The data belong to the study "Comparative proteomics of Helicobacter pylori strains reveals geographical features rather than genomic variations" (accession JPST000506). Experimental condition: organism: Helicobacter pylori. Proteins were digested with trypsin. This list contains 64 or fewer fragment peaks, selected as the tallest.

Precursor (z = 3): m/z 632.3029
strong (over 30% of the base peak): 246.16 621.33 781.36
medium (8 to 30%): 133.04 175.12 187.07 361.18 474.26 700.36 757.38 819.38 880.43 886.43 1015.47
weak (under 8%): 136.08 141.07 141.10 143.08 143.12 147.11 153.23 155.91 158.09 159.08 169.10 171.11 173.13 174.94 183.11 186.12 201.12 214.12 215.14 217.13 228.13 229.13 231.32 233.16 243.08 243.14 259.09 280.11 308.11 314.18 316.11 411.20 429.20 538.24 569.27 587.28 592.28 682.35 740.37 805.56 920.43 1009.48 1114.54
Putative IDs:
1. (cam)-KQDGTLGEEVC(cam)FIDAR: 0.80
2. K(cam)QDGTLGEEVC(cam)FIDAR: 0.10
From protein: Single-stranded DNA-binding protein (ssb, O25841)
Organism: Helicobacter pylori
Identified fragments, assuming the first: y2 (246.16); y6 (781.36); y5 (621.33); b9 (1015.47); y7 (880.43); y4 (474.26); immonium C(cam) (133.04); int GE (187.07); y3 (361.18); b6 (700.36); b8 (886.43); y1 (175.12); b7 (757.38); int C(cam)F-CO (280.11); b5 (587.28); int GEE (316.11); int GT (159.08); b2 (314.18); b10 (1114.54); y8 (1009.48); b6-H2O (682.35); int EE (259.09); b3 (429.20); int LG (171.11); b5-H2O (569.27); int TL (215.14); y2-NH3 (229.13); b3-H2O (411.20); b1 (186.12); y1-NH3 (158.09); int C(cam)F (308.11); int GT-H2O (141.07); int LG-CO (143.12)